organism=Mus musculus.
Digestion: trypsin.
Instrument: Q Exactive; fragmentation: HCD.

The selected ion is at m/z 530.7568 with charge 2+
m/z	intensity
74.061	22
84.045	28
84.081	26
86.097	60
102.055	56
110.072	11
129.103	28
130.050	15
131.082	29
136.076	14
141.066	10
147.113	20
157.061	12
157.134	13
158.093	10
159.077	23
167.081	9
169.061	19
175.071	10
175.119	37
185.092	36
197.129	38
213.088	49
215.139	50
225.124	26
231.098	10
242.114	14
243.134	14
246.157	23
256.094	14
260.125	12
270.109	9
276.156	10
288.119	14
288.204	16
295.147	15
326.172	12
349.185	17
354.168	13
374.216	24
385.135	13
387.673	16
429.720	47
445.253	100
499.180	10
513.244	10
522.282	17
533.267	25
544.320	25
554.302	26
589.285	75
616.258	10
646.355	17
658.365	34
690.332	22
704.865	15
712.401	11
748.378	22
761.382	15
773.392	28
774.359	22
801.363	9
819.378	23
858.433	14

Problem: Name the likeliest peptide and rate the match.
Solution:
1. SDPDLSSSPR: 0.99

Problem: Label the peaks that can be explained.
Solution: 86.097: Imm-L/I, 158.093: y1-NH3, 175.071: a2, 175.119: y1, 429.720: y8++, 533.267: y5, 646.355: y6, 761.382: y7, 858.433: y8

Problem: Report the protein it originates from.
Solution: Serine/threonine-protein kinase BRSK1 (Brsk1, Q5RJI5), residues 751 to 760.

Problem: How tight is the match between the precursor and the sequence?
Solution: Error +14.9 ppm vs. calculated m/z 530.7489.

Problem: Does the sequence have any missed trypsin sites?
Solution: No missed cleavages.